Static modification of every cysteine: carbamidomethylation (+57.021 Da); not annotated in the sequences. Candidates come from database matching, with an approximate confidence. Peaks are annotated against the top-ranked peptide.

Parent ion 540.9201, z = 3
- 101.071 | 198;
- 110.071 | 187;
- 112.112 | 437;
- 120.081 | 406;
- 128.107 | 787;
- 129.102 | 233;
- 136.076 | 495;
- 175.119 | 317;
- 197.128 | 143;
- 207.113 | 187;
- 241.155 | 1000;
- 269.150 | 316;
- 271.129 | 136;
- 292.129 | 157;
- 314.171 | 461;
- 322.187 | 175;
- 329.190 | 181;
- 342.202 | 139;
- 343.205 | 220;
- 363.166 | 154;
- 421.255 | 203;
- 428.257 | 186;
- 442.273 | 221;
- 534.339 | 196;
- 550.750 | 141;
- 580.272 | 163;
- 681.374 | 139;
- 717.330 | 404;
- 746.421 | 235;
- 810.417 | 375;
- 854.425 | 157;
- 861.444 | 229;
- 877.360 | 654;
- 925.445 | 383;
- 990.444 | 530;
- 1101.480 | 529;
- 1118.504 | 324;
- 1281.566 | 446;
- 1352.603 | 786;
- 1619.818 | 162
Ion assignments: 101.07 (imm(Q)), 110.07 (imm(H)), 120.08 (imm(F)), 136.08 (imm(Y)), 175.12 (y(1)), 241.16 (a(2)), 269.15 (b(2)), 292.13 (int YQ), 363.17 (int AYQ), 550.75 (y(8)-H2O++), 580.27 (y(4)), 717.33 (y(5)), 877.36 (y(6)), 990.44 (y(7)), 1101.48 (y(8)-NH3), 1118.50 (y(8)), 1281.57 (y(9)), 1352.60 (y(10))
Assignment: [Delta:H(2)C(2)]-ELAYQICHEFER
Conf.: 0.70

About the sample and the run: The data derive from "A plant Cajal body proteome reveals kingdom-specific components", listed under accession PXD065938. Biological source: Nicotiana benthamiana. Recorded for this sample: material: leaf nuclear fractions and isolated Cajal bodies; extract: fluorescence-activated sorted nuclei and particles, crosslink reversed; method: label-free, Orbitrap Exploris 480, top20 HCD; pooled peak list. Proteolytic enzyme: trypsin. Fragment peaks have been charge-reduced to 1+ wherever their charge could be determined.